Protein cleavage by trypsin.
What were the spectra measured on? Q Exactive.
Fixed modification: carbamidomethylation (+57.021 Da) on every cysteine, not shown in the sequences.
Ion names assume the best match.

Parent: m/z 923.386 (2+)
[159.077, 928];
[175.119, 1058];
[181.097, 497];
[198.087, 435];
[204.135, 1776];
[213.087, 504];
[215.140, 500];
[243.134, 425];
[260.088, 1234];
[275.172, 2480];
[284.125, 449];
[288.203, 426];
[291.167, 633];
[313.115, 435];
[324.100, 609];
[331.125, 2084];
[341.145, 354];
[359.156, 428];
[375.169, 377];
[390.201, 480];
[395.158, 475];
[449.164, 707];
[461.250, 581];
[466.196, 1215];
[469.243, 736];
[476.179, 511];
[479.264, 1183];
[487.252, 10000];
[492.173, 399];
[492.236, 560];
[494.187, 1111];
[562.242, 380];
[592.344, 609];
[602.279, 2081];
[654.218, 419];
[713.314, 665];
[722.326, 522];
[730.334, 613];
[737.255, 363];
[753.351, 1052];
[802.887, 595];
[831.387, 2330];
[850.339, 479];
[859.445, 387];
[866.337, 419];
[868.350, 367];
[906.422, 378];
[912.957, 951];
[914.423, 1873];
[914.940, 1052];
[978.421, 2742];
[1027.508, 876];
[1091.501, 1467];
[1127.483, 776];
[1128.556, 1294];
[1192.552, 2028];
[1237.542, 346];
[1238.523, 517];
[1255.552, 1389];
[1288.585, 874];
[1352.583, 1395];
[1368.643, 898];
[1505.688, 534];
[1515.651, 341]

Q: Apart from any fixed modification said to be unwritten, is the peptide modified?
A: Affirmative: oxidation on M9.

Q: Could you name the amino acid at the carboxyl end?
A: K, lysine.

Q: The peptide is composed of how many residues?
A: 17 amino acid residues.

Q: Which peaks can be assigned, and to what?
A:
y2 204.135
y3 275.172
y4 390.201
y5 487.252
y6 602.279
y7 730.334
y8 831.387
y9 978.421
y10 1091.501
y11 1192.552
y12 1352.583
y13 1515.651
b2 159.077
b4 331.125
b5 494.187
b6 654.218
b8 868.350
y5-H2O 469.243
y7-NH3 713.314
y9-CH4SO 914.423
y10-CH4SO 1027.508
y11-CH4SO 1128.556
y12-CH4SO 1288.585
b3-H2O 198.087
b4-H2O 313.115
b5-H2O 476.179
b7-H2O 737.255
b8-H2O 850.339
a5 466.196
internal DP 213.087
internal TI 215.140
internal SGD 260.088
internal PDA 284.125
internal YC 324.100
internal QDP 341.145
internal CTI 375.169
internal M[Oxidation]TQD 492.173

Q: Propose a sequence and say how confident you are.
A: ASGDYCTIM[Oxidation]TQDPDAGK [0.99]

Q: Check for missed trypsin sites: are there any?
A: No site was missed.

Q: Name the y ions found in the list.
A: y2, y3, y4, y5, y6, y7, y8, y9, y10, y11, y12 and y13.

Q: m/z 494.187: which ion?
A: For m/z 494.187, the assignment is b5: the first 5 residues (ASGDY), charge 1+.